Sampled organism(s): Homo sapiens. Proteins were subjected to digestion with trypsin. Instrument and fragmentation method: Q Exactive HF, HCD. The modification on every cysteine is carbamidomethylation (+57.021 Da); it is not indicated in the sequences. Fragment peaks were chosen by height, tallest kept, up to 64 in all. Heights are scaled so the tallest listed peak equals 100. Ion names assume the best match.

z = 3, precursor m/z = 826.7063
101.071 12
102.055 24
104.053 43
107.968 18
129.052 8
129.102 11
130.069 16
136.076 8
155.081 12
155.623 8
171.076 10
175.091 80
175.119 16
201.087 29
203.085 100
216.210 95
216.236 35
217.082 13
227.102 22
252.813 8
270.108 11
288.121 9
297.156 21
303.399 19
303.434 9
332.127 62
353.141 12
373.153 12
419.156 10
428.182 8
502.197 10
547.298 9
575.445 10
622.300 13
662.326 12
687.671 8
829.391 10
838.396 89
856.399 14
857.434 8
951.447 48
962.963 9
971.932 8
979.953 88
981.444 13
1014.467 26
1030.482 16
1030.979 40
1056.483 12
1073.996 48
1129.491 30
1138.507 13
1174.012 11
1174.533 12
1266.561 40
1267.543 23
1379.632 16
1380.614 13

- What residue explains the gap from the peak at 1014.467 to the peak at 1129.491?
  Spacing 115.024 -> aspartate (D), residue mass 115.027.

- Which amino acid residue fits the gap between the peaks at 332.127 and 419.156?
  The gap is 87.029, which matches serine (S), residue mass 87.032.

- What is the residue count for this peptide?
  Number of residues: 23.

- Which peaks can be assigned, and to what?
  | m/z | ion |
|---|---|
| 175.119 | y1 +R |
| 622.300 | y5 |
| 856.399 | y7 +SF |
| 1014.467 | y9 +SA |
| 1129.491 | y10 +D |
| 1266.561 | y11 +H |
| 1379.632 | y12 +L |
| 838.396 | y15++ +PAQ |
| 951.447 | y17++ +PE |
| 979.953 | y18++ +G |
| 1030.482 | y19++ +T |
| 1073.996 | y20++ +S |
| 1138.507 | y21++ +E |
| 203.085 | b2 +MA |
| 332.127 | b3 +E |
| 419.156 | b4 +S |
| 829.391 | y15-H2O++ |
| 502.197 | b5-H2O |
| 175.091 | a2 |
| 155.081 | GP internal |
| 201.087 | AE internal |
| 217.082 | ES internal |
| 227.102 | PE internal |
| 270.108 | AES-H2O internal |
| 288.121 | AES internal |
| 297.156 | PAQ internal |
| 547.298 | PAQLH internal |
| 662.326 | PAQLHD internal |
| 101.071 | imm. Q |
| 102.055 | imm. E |
| 104.053 | imm. M |

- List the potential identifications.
  1. MAESTGPEPAQLHDSASFTQMSR (confidence 0.99)